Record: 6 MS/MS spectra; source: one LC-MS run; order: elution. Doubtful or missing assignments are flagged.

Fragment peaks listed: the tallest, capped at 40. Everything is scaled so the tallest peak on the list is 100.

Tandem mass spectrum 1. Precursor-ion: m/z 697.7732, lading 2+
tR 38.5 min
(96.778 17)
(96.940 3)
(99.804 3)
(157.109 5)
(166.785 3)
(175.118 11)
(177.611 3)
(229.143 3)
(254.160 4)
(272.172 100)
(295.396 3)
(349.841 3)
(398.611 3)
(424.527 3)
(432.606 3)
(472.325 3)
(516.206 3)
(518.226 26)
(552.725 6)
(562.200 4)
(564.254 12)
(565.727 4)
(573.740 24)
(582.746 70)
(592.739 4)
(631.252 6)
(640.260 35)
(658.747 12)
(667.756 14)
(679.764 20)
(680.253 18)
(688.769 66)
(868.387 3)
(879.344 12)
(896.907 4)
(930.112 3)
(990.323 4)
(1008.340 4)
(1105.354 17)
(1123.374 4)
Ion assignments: y1 +R (175.118) | y2 +P (272.172) | y4 +HD[Cation:Ca] (562.200) | y7 +YPG (879.344) | y8^2 +R (518.226) | y9^2 +E (582.746) | y10^2 +D (640.260) | b4 (516.206) | b9 (1123.374) | y1-H2O (157.109) | y2-H2O (254.160) | y9-H2O^2 (573.740) | y10-H2O^2 (631.252) | parent-H2O^2 (688.769)
Possible sequences:
1) DDERYPGHDPR with a calcium ion in place of two protons (+37.947 Da); the site is not settled (prob. 0.90)
Precursor neutral mass: 1393.532 Da

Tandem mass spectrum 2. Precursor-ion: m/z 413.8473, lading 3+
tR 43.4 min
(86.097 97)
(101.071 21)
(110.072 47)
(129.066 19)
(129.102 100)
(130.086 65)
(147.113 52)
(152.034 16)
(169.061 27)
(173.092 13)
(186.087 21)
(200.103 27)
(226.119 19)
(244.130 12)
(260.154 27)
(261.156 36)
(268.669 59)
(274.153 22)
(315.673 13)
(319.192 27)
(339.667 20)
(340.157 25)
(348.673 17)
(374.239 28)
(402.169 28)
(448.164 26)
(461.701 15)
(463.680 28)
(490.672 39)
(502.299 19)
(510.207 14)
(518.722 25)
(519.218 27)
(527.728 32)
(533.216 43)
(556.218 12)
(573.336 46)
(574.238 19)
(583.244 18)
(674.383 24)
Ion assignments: y1 +K (147.113) | y9^2 (527.728) | b2 +GQ (186.087) | y1-H2O (129.102) | y1-NH3 (130.086) | y8-H2O^2 (461.701) | y9-H2O^2 (518.722) | y9-NH3^2 (519.218) | y10-NH3^2 (583.244) | b2-NH3 (169.061) | immonium L/I (86.097) | immonium Q (101.071)
Possible sequences:
1) GQNEDQNVGIK plus a calcium ion in place of two protons (+37.947 Da), site not determined (prob. 0.40)
Precursor neutral mass: 1238.520 Da

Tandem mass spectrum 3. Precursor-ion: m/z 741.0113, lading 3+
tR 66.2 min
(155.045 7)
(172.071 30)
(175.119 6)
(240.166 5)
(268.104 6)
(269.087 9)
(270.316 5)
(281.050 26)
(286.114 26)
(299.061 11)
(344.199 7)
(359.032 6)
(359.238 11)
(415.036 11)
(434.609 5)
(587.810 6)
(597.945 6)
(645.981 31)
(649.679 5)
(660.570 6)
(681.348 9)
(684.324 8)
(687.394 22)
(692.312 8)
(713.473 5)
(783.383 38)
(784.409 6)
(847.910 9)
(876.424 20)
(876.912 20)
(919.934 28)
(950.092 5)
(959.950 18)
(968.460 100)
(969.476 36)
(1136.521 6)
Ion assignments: y1 +R (175.119) | y3 +AL (359.238) | y6 +GRD (687.394) | y6^2 (344.199) | y13^2 (681.348) | y15^2 +GF (783.383) | y16^2 +E (847.910) | y17^2 +G (876.424) | y18^2 +S (919.934) | y19^2 +P (968.460) | y19^3 (645.981) | b2 +NG (172.071) | b3 +N (286.114) | y7-H2O (784.409) | y19-NH3^2 (959.950) | b2-NH3 (155.045) | b3-H2O (268.104) | b3-NH3 (269.087)
Possible sequences:
1) NGNPSGEGFTSGVTNN[Deamidated]GRDALR (prob. 0.85)
Intensity explained: 68% | Cleavages seen: 10 of 21 | Precursor neutral mass: 2220.012 Da | Order not fixed by the main ion series: N1-G2, G8-F9, T10-N16, G17-D19, A20-L21

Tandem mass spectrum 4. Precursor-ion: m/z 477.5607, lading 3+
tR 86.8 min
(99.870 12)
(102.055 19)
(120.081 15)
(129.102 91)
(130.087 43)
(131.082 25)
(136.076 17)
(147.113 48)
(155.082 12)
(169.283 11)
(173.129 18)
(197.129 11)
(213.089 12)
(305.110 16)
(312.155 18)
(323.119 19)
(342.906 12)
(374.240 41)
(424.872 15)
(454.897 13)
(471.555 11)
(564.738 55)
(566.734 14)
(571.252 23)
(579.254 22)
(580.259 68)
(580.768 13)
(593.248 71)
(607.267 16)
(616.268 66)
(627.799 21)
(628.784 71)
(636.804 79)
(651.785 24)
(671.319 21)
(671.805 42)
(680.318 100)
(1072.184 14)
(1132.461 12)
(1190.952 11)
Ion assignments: y1 +K (147.113) | y6 (680.318) | y10^2 (580.259) | y11^2 +I (636.804) | y11^3 (424.872) | y1-H2O (129.102) | y1-NH3 (130.087) | y10-H2O^2 (571.252) | y11-H2O^2 (627.799) | y12-H2O^2 (671.319) | y12-NH3^2 (671.805) | a2 (131.082) | parent-H2O^3 (471.555) | immonium Y (136.076)
Possible sequences:
1) ASIYNAMPLEGVK plus a calcium ion in place of two protons (+37.947 Da), site not determined (prob. 0.40)
Precursor neutral mass: 1429.660 Da

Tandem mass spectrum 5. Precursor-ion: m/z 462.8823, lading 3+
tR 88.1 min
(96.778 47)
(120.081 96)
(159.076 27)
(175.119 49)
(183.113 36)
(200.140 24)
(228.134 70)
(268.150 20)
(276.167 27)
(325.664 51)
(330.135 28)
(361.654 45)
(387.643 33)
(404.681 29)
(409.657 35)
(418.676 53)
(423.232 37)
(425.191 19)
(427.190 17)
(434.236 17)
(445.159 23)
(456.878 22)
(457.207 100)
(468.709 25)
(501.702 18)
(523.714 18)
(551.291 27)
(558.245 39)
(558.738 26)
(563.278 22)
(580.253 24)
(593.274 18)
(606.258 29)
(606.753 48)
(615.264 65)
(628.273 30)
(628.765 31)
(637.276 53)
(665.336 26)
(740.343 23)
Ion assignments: y1 +R (175.119) | y2 +T (276.167) | y3 +F (423.232) | y4 +Q (551.291) | y5 +N (665.336) | y6^2 +D[Cation:Ca] (409.657) | y8^2 +LD (523.714) | y9^2 +L (580.253) | y10^2 +N (637.276) | b2 +IN (228.134) | y10-H2O^2 (628.273) | y10-NH3^2 (628.765) | a2 (200.140) | parent-H2O^3 (456.878) | parent-NH3^3 (457.207) | immonium F (120.081)
Possible sequences:
1) INLLDDNQFTR plus a calcium ion in place of two protons (+37.947 Da), site not determined (prob. 0.90)
Precursor neutral mass: 1385.625 Da

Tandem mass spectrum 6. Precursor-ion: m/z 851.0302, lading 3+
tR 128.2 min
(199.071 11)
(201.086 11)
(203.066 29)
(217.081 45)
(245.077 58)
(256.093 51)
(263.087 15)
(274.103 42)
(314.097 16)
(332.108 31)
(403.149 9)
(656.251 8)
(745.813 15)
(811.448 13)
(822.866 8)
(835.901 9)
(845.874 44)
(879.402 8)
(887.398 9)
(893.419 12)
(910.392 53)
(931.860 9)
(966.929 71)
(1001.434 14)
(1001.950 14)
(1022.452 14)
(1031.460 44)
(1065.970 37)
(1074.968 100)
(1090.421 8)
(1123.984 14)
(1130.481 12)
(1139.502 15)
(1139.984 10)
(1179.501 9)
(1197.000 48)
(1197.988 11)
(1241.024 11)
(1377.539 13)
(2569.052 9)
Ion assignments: y2 +DE (263.087) | y5 +LLE[Cation:Ca] (656.251) | y9 (1090.421) | y12 +DAT (1377.539) | b3 +ASD (274.103) | b4 +E (403.149) | y2-H2O (245.077) | b3-H2O (256.093) | internal SDE-H2O (314.097) | internal SDE (332.108)
Possible sequences:
1) ASDESELESLLDATAYEALLEDE with a calcium ion in place of two protons (+37.947 Da) (unlocalised) (prob. 0.40)
Precursor neutral mass: 2550.069 Da

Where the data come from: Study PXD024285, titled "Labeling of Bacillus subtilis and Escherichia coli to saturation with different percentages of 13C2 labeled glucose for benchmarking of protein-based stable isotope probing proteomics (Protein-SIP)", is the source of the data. Organisms in this study: Escherichia coli and Bacillus subtilis subsp. subtilis 6051-HGW. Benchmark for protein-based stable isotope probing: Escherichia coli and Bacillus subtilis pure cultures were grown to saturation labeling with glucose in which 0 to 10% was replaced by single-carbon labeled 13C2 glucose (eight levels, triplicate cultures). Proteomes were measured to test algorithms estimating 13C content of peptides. The sample: strain: K12; material: cells; medium: M9 minimal medium with glucose; treatment: glucose-2-13C labeling; dose: 0% 13C2 glucose (natural abundance). Proteins were digested with trypsin. Which instrument and fragmentation? Q Exactive Plus and HCD.